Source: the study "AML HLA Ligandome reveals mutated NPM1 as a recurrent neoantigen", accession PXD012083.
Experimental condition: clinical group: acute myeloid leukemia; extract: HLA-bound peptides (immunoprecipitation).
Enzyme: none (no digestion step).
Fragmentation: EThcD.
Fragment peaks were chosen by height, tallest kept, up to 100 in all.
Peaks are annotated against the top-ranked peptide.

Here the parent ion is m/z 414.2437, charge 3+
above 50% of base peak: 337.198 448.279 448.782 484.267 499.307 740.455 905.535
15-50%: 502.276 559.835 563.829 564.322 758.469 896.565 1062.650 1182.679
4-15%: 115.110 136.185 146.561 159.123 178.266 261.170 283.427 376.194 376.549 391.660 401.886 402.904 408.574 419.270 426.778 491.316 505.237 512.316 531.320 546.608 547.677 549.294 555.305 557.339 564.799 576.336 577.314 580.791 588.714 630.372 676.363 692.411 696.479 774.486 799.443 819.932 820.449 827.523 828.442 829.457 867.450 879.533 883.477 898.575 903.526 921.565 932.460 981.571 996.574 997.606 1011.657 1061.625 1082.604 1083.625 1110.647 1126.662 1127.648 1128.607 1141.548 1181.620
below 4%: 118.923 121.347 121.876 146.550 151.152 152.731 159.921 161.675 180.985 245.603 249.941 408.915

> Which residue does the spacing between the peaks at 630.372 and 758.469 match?
Peak-to-peak difference 128.097; matches lysine (K), residue mass 128.095.

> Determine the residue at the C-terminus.
Residue: leucine or isoleucine (L/I).

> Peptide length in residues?
The peptide is 9 residues long.

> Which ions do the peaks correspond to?
- c2, 337.198
- parent-NH3+++, 408.574
- c6++, 448.782
- c3, 484.267
- c7++, 499.307
- z4, 502.276
- z8++, 531.320
- c8++, 563.829
- z5, 630.372
- c5, 740.455
- z6, 758.469
- y6, 774.486
- b6, 879.533
- c6, 896.565
- z7, 905.535
- y7, 921.565
- c7, 997.606
- z8, 1061.625
- z8+H, 1062.650
- c8, 1126.662

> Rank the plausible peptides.
* YRFKKRTEL - confident, 99%